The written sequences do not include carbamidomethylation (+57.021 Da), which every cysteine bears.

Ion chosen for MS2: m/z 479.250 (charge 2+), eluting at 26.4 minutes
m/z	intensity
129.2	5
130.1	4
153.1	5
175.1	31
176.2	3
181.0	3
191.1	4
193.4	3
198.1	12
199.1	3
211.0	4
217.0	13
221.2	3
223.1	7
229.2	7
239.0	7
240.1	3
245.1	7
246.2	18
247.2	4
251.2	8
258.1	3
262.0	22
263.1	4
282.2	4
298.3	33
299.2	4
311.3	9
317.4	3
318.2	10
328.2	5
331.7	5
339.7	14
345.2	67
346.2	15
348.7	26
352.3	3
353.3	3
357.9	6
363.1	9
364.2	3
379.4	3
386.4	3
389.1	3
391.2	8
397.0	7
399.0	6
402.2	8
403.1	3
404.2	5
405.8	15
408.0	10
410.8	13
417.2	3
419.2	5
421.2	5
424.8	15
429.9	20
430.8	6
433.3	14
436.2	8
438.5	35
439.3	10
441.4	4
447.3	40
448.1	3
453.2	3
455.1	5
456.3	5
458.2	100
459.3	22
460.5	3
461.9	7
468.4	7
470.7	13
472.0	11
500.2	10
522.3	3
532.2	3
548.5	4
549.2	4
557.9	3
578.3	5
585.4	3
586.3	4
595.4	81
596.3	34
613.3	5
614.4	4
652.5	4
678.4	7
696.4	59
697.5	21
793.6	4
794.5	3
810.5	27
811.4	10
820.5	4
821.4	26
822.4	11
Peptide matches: {"M(ox)NTHIVAR": "99%"}
Chemical formula: C39H68N14O12S
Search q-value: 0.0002
Neutral mass: 956.485 Da
Residues the ladder does not order: none
Interpreted peaks: 175.1 [y1] | 246.2 [y2] | 345.2 [y3] | 458.2 [y4] | 595.4 [y5] | 298.3 [y5++] | 696.4 [y6] | 348.7 [y6++] | 810.5 [y7] | 405.8 [y7++] | 262.0 [b2] | 363.1 [b3] | 500.2 [b4] | 613.3 [b5] | 229.2 [y2-NH3] | 328.2 [y3-NH3] | 578.3 [y5-NH3] | 678.4 [y6-H2O] | 245.1 [b2-NH3] | 459.3 [y4 isotope] | 596.3 [y5 isotope] | 697.5 [y6 isotope] | 811.4 [y7 isotope]

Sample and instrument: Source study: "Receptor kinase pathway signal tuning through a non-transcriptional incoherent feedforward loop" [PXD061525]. The analysed material came from Arabidopsis thaliana. The sample: treatment: CLE45 peptide; material: roots; dose: 20 nM; time: 3 h treatment; extract: anti-GFP immunoprecipitate, gel lane 15-250 kDa. Digestion was done with trypsin. The instrument in this experiment was Orbitrap Fusion. Fragments were measured at unit resolution, so match them within 0.5 m/z.